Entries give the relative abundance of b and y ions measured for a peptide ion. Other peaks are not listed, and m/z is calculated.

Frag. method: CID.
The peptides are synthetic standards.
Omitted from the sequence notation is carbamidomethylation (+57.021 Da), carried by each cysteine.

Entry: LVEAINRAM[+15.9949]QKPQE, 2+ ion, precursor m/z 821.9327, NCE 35
373.172 65% y3
413.239 4% b4
501.267 12% y4
502.253 4% y8²⁺
629.325 4% y5
635.850 4% b11²⁺
651.335 23% y11²⁺
684.377 15% b12²⁺
715.856 12% y12²⁺
748.406 23% b13²⁺
776.361 8% y6
796.468 12% b7
867.505 12% b8
1014.540 12% b9
1117.542 4% y9
1142.599 19% b10
1270.694 100% b11

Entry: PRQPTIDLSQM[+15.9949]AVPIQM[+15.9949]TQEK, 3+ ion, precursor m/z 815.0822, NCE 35
326.652 1% y5²⁺
382.220 3% b3
447.223 2% y7²⁺
495.750 16% y8²⁺
505.262 3% y4
545.284 3% y9²⁺
580.320 2% b5
642.324 6% b11²⁺
652.297 3% y5
654.320 3% y11²⁺
677.843 17% b12²⁺
693.404 6% b6
718.350 25% y12²⁺
727.377 100% b13²⁺
761.866 9% y13²⁺
775.903 3% b14²⁺
780.356 9% y6
808.431 4% b7
832.445 1% b15²⁺
875.921 1% y15²⁺
893.440 2% y7
896.475 2% b16²⁺
921.515 3% b8
969.992 1% b17²⁺
990.492 94% y8
1008.547 2% b9
1020.516 2% b18²⁺
1084.546 3% b19²⁺
1089.561 6% y9
1136.606 3% b10
1160.598 4% y10
1307.633 2% y11
1354.678 2% b12
1453.747 5% b13

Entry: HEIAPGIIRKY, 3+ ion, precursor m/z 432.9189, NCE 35
182.081 19% y1
267.109 29% b2
274.645 2% b5²⁺
290.184 16% y4²⁺
303.156 3% b6²⁺
310.176 4% y2
346.726 12% y5²⁺
359.698 1% b7²⁺
375.237 2% y6²⁺
380.193 12% b3
416.240 10% b8²⁺
423.763 100% y7²⁺
451.230 50% b4
459.282 17% y8²⁺
466.277 16% y3
494.290 9% b9²⁺
515.824 50% y9²⁺
548.283 2% b5
558.338 32% b10²⁺
579.361 64% y4
580.345 91% y10²⁺
605.304 52% b6
692.445 8% y5
718.388 10% b7
749.467 18% y6
846.520 12% y7
917.557 2% y8

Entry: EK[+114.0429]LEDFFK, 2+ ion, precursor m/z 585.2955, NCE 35
294.181 29% y2
372.188 23% b2
438.709 4% b6²⁺
441.250 66% y3
485.272 13% b3
512.243 1% b7²⁺
520.774 16% y7²⁺
556.277 56% y4
614.314 5% b4
685.319 64% y5
729.341 17% b5
798.403 100% y6
876.410 2% b6
1023.478 11% b7

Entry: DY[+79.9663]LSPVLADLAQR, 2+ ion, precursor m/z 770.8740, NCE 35
303.178 4% y2
359.064 23% b2
374.215 8% y3
472.148 30% b3
487.299 9% y4
491.788 2% y9²⁺
535.304 1% y10²⁺
559.180 33% b4
591.846 1% y11²⁺
602.326 30% y5
656.233 2% b5
673.363 39% y6
713.361 1% y12²⁺
755.301 15% b6
786.447 31% y7
868.385 21% b7
885.515 2% y8
939.422 18% b8
982.568 100% y9
1054.449 5% b9
1069.600 35% y10
1167.533 7% b10
1182.684 10% y11
1238.570 5% b11
1366.629 5% b12